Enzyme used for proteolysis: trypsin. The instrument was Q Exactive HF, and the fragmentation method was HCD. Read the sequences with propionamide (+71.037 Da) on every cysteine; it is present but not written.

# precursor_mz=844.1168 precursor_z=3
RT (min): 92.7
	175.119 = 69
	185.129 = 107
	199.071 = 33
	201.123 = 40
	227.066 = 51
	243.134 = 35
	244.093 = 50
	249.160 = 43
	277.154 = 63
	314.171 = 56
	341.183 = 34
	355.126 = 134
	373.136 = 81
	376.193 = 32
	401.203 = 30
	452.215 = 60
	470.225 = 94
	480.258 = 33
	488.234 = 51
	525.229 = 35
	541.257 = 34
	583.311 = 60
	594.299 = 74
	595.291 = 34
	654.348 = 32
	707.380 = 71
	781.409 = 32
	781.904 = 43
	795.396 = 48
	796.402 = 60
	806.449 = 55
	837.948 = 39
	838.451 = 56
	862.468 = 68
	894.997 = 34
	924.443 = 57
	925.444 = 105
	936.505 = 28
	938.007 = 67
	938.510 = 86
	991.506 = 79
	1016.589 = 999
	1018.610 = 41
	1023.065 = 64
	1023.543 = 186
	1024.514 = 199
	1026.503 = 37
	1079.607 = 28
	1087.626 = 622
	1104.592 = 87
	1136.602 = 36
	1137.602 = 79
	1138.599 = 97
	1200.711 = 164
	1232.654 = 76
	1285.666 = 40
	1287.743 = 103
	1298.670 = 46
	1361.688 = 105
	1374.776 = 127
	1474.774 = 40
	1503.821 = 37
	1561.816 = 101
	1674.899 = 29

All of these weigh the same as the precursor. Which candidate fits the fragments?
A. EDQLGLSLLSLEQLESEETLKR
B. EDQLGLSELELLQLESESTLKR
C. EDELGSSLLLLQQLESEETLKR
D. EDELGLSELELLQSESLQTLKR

Answer A: EDQLGLSLLSLEQLESEETLKR. Matched fragment ions of the b and y series: 16 for A, 5 for B, 6 for C and 1 for D.

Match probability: 99%
Identified fragments:
175.119: y1
862.468: y7
991.506: y8
1104.592: y9
1232.654: y10
1361.688: y11
1474.774: y12
1561.816: y13
781.409: y13^2
1674.899: y14
837.948: y14^2
938.007: y16^2
1023.065: y18^2
1079.607: y19^2
373.136: b3
1298.670: b12
227.066: b2-H2O
355.126: b3-H2O
525.229: b5-H2O
838.451: prec-NH3^3
781.904: y13^2 M+1
938.510: y16^2 M+1